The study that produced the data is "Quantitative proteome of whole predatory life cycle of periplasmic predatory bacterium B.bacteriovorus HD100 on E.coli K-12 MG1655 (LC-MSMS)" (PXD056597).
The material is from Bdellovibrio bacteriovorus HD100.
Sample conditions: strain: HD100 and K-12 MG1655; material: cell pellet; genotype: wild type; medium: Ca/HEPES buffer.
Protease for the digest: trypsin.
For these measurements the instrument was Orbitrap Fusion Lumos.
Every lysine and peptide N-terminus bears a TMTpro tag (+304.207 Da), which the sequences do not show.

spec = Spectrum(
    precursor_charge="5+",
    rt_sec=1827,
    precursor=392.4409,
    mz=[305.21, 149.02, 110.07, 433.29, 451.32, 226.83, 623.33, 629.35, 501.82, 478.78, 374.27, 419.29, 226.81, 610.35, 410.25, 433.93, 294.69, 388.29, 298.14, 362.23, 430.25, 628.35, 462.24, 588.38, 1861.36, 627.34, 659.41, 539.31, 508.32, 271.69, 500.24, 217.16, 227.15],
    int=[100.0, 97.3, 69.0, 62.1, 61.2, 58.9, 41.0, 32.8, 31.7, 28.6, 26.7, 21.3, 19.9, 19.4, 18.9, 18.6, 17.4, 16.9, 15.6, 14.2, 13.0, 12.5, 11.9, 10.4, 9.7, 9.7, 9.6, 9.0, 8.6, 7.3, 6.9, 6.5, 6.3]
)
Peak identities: y1 +K at 451.32 | y2 +H at 588.38 | y2++ at 294.69 | y3 +A at 659.41 | y5++ +EA at 430.25 | y6++ +P at 478.78 | b1 +G at 362.23 | b3++ +AK at 433.29 | b4++ +H at 501.82 | b6+++ +PE at 410.25 | b7+++ +A at 433.93 | PEA internal at 298.14 | H immonium at 110.07 | intact tag at 305.21
Candidates, best first:
1. GAKHPEAAHK, 99%
Molecular formula: C69[13C]21H147N19[15N]6O22 | Monoisotopic mass: 1957.1679 Da | Explained intensity: 53% | Bonds covered: 8 of 9 | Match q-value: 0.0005 | From protein: PotD protein (potD, Q6MN45) | Location: 261-270 | Taxon: Bdellovibrio bacteriovorus